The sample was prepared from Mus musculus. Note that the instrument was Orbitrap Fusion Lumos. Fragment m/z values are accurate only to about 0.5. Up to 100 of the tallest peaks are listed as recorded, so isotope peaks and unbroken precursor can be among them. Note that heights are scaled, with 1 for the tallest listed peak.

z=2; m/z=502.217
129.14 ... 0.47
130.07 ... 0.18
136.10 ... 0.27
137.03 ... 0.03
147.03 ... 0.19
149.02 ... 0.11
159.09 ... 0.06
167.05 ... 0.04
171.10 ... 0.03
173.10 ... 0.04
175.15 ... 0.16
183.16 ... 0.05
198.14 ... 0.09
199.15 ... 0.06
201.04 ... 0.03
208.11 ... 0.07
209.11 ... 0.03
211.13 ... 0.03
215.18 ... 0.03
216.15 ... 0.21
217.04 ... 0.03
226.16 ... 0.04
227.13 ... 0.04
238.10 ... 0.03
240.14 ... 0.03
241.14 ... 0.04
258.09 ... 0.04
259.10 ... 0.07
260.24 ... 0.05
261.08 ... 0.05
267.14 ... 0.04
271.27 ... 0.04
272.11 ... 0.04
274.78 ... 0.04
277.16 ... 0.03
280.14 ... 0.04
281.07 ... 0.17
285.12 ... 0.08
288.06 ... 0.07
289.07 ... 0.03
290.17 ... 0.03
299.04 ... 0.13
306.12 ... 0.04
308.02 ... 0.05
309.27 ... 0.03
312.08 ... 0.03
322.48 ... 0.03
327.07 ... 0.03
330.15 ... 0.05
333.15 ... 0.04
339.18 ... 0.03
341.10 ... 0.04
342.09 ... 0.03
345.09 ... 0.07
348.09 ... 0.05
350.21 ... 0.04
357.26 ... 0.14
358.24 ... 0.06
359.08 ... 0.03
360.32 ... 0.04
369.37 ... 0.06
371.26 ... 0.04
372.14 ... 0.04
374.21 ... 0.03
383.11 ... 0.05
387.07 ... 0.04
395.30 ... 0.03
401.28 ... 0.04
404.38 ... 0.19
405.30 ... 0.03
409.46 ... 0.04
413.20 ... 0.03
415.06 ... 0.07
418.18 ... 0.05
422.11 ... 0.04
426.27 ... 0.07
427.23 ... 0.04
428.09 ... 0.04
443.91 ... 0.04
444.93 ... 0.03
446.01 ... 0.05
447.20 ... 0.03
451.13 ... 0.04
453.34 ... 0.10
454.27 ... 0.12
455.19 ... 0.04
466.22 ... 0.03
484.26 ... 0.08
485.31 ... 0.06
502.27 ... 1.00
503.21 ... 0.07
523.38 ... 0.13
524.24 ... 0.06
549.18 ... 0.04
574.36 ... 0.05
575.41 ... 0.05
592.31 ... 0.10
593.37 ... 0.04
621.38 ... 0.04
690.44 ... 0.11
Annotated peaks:
129.14	y1-H2O
147.03	y1
216.15	y2-H3PO4
383.11	y3-H3PO4
426.27	b4
523.38	b5
592.31	b6-H3PO4
593.37	b6-H3PO4 isotope
690.44	b6
Possible sequences:
  QLLAPS[+79.9663]S[+79.9663]K - 0.55
Precursor neutral mass: 1002.419 Da